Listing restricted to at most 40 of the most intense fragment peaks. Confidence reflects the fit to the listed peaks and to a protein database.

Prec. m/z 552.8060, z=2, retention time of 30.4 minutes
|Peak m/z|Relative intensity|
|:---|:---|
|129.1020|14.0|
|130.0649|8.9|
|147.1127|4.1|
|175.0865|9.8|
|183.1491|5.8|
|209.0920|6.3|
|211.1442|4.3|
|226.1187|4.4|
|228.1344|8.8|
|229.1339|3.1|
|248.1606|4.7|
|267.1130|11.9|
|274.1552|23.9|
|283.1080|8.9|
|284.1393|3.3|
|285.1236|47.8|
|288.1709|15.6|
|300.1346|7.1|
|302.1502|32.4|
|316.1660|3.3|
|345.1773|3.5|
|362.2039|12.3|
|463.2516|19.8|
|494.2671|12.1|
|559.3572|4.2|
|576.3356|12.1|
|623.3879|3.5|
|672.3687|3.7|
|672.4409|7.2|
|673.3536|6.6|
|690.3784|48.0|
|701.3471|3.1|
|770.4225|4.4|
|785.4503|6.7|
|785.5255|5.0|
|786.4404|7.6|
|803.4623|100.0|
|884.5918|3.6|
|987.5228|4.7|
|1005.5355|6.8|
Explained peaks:
m/z 129.1020: y1-H2O+
m/z 147.1127: y1+
m/z 228.1344: internal IN
m/z 248.1606: y2+
m/z 274.1552: a2+
m/z 284.1393: b2-H2O+
m/z 288.1709: internal W(ox)I-CO
m/z 302.1502: b2+
m/z 316.1660: internal W(ox)I
m/z 345.1773: y3-NH3+
m/z 362.2039: y3+
m/z 463.2516: y4+
m/z 494.2671: y8-H2O++
m/z 576.3356: y5+
m/z 672.3687: y6-H2O+
m/z 673.3536: y6-NH3+
m/z 690.3784: y6+
m/z 785.4503: y7-H2O+
m/z 786.4404: y7-NH3+
m/z 803.4623: y7+
m/z 987.5228: y8-H2O+
m/z 1005.5355: y8+
Putative IDs:
1) VW(ox)INLTNTK, probability 90%
Mods: oxidation on W2; Source protein: T9SS type A sorting domain-containing protein (Fjoh_3108, A5FF99); Position in protein: 58-66; Species: Flavobacterium johnsoniae

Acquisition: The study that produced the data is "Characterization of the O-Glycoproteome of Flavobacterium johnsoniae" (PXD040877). The sample originates from Flavobacterium johnsoniae UW101. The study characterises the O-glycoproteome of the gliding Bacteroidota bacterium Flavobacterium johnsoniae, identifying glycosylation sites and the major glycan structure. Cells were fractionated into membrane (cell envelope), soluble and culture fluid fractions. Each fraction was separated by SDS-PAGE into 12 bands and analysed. Experimental condition: strain: UW101; extract: SDS-PAGE gel bands, trypsin digest. The digesting enzyme was trypsin. These spectra were measured on Orbitrap Fusion Lumos.